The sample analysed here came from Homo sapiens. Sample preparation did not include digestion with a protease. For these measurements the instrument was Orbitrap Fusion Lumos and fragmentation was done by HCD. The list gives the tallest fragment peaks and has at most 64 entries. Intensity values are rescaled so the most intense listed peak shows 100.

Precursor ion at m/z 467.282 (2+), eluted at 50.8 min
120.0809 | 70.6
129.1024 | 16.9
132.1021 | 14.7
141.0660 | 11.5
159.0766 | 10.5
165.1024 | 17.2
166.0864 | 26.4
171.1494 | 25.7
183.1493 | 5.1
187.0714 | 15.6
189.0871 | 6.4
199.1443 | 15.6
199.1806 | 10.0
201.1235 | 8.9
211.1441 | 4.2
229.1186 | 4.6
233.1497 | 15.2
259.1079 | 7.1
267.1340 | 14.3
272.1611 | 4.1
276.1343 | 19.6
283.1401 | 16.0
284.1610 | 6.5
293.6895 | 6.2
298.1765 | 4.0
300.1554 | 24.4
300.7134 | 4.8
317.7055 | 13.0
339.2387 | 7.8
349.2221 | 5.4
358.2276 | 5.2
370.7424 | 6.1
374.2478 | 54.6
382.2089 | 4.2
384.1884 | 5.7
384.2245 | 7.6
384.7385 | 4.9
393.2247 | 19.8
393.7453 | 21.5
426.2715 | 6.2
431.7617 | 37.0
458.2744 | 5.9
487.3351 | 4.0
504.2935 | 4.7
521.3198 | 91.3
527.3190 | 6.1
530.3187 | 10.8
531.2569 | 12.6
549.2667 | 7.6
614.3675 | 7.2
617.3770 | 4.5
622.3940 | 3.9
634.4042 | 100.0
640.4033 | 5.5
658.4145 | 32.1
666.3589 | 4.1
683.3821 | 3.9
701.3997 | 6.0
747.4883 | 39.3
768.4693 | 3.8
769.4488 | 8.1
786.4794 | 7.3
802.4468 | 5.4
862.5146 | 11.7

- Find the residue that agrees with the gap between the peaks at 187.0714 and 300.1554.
  That is a gap of 113.0840, so it matches leucine or isoleucine (L/I) (residue mass 113.0841).

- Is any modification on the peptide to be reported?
  None.

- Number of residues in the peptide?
  It has 8 residues.

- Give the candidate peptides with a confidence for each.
  ADLLKRAF [99%]

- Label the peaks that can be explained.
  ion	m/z
imm F	120.08
a2	159.08
y1	166.09
b2	187.07
DL-CO internal	201.12
DL internal	229.12
a3	272.16
b3	300.16
y5^2	317.71
b6^2	349.22
y6^2	374.25
b7^2	384.74
y3	393.22
y7^2	431.76
parent-H2O^2	458.27
y4-NH3	504.29
y4	521.32
y5-NH3	617.38
y5	634.40
y6	747.49
b7	768.47
y7	862.51

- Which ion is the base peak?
  The ion y5 gives the peak at m/z 634.4042; it corresponds to the last 5 residues (LKRAF), charge 1+.

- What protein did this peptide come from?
  DNA-dependent protein kinase catalytic subunit (PRKDC, P78527), residues 3880 to 3887.

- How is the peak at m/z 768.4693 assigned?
  The peak at m/z 768.4693 is assigned to b7, which represents the first 7 residues (ADLLKRA), charge 1+.